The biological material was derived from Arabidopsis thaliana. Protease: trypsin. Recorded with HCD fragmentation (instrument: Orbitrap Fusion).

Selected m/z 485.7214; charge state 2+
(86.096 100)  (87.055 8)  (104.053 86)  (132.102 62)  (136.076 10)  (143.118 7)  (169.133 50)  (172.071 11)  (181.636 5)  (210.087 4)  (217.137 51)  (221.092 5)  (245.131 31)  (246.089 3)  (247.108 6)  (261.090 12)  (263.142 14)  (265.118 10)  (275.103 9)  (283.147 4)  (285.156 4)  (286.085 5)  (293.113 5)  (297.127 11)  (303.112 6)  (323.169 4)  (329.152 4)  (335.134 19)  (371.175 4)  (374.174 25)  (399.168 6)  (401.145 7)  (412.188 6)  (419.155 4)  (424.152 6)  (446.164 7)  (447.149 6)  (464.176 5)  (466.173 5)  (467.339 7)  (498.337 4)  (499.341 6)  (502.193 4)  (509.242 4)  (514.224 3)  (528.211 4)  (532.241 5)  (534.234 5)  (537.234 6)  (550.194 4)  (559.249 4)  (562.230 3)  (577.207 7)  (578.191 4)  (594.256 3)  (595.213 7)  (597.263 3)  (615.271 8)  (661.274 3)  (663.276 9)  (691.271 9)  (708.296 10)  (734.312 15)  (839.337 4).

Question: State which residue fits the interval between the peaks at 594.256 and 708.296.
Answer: Gap 114.040: asparagine (N), residue mass 114.043.

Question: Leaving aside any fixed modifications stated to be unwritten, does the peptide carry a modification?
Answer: No reportable modification.

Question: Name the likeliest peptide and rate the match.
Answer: LMEYGNML, probability 98%

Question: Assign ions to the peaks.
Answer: imm. L/I (86.096), imm. N (87.055), imm. M (104.053), y(1) (132.102), imm. Y (136.076), GN internal (172.071), a(2) (217.137), YG internal (221.092), b(2) (245.131), NM internal (246.089), ME internal (261.090), y(2) (263.142), EY-CO internal (265.118), EY-H2O internal (275.103), EY internal (293.113), GNM internal (303.112), YGN internal (335.134), b(3) (374.174), MEY internal (424.152), EYGN internal (464.176), YGNM internal (466.173), a(4) (509.242), b(4) (537.234), b(5) (594.256), y(5) (597.263), b(6)-NH3 (691.271), b(6) (708.296), b(7) (839.337)

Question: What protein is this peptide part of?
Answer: Ribulose bisphosphate carboxylase/oxygenase activase, chloroplastic (RCA, P10896), residues 393 to 400 (other genes whose proteins hold it: 1).

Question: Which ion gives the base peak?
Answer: It is imm. L/I at m/z 86.096: the immonium ion of leucine or isoleucine.